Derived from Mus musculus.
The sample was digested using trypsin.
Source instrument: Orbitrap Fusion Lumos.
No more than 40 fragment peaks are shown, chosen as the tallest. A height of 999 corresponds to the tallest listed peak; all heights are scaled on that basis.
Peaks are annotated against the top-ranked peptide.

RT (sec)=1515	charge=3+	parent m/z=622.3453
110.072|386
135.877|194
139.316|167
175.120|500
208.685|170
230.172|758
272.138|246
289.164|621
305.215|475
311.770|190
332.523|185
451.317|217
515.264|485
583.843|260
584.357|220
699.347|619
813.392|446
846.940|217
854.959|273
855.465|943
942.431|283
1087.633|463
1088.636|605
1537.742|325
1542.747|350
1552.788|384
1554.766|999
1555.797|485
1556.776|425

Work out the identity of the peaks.
y1+ = 175.12; y2+ = 289.16; y4+ = 515.26; y6+ = 699.35; y7+ = 813.39; y8+ = 942.43; b4++ = 583.84; y2-NH3+ = 272.14; whole tag = 305.22

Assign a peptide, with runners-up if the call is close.
#1 (+304.21)-WK(+304.21)ENPSPENR: 0.99

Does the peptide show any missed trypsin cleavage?
1; cleavage was missed after K2.

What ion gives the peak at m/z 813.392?
m/z 813.392, ion y7+, the last 7 residues (NPSPENR), charge 1+.